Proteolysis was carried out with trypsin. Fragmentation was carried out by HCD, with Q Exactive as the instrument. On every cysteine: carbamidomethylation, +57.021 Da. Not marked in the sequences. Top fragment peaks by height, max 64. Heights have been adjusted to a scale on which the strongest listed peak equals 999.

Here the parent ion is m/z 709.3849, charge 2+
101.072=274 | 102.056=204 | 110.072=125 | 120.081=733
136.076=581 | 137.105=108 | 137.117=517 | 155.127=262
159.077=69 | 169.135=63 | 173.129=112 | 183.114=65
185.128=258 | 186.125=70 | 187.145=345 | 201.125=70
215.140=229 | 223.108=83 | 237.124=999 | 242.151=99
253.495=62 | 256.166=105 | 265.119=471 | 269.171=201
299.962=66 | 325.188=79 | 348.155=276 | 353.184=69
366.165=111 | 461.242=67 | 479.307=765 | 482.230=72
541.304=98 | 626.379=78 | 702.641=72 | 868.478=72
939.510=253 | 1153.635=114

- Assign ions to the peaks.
  a2: 237.124
y4: 479.307
imm(F): 120.081
imm(Y): 136.076
y1-H2O: 137.117
b2: 265.119
int(TI-CO): 187.145
b3-H2O: 348.155
imm(Q): 101.072
y1: 155.127
int(IA): 185.128
y8: 939.510
int(TI): 215.140
y2: 269.171
y10: 1153.635
b3: 366.165
int(PLN): 325.188
y5: 626.379
y7: 868.478
b4-H2O: 461.242

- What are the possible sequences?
  TYTIANQFPLNK[Label:13C(6)15N(2)]
Match probability: 0.99

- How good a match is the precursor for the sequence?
  The m/z calculates to 709.3819, so the error is +4.2 ppm.

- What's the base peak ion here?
  The ion at m/z 237.124 is a2, corresponding to the first 2 residues (TY), charge 1+, minus CO.

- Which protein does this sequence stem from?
  Phenylalanine--tRNA ligase beta subunit (FARSB, Q9NSD9, Homo sapiens), residues 384 to 395.

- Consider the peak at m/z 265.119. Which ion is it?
  The peak at m/z 265.119 is b2: the first 2 residues (TY), charge 1+.